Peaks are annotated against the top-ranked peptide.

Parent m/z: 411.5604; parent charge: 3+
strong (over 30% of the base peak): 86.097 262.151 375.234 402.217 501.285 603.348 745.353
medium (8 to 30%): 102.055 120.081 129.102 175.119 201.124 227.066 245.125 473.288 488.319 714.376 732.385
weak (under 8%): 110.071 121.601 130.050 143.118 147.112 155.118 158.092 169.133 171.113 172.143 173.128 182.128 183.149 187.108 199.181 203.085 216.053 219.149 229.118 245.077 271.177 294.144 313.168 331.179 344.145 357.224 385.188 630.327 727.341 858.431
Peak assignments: 86.097 is imm(L/I); 102.055 is imm(E); 143.118 is int(AV-CO); 158.092 is y1-NH3+; 171.113 is int(AV); 172.143 is a2+; 173.128 is int(IS-CO); 175.119 is y1+; 182.128 is b2-H2O+; 201.124 is int(IS); 203.085 is int(AM); 227.066 is int(ED-H2O); 229.118 is int(VE); 245.077 is int(ED); 245.125 is y2-NH3+; 262.151 is y2+; 313.168 is b3-H2O+; 331.179 is b3+; 344.145 is int(VED); 357.224 is y3-H2O+; 375.234 is y3+; 385.188 is b4-NH3+; 402.217 is b4+; 473.288 is a5+; 488.319 is y4+; 501.285 is b5+; 603.348 is y5+; 630.327 is b6+; 714.376 is y6-H2O+; 727.341 is b7-H2O+; 732.385 is y6+; 745.353 is b7+; 858.431 is b8+
Leading candidate: KAMAVEDIISR (99%)
Mods: none
Elemental formula: C52H93N15O17S
Calculated mass: 1231.6595 Da
Precursor mass error: -0.1 ppm
Explained intensity: 90%
Bonds covered: 8 of 10
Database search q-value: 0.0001
From protein: Complement component C8 alpha chain (C8A, P07357)
Position in protein: 412-422
Organism: Homo sapiens
Order not fixed by the main ion series: K1-M3

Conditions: Sample: Homo sapiens. Plasma proteomics of biologic-naive axial spondyloarthritis patients before and during treatment with the TNF inhibitor adalimumab, sampled at baseline, day 3-5, week 2 and week 14. Patients were classified as responders or non-responders by ASAS20 at week 14 to find markers of treatment effect and response. Recorded for this sample: material: depleted plasma; treatment: adalimumab; clinical group: axial spondyloarthritis, responder. The sample was digested using trypsin. The mass spectrometer used for acquisition was Q Exactive HF.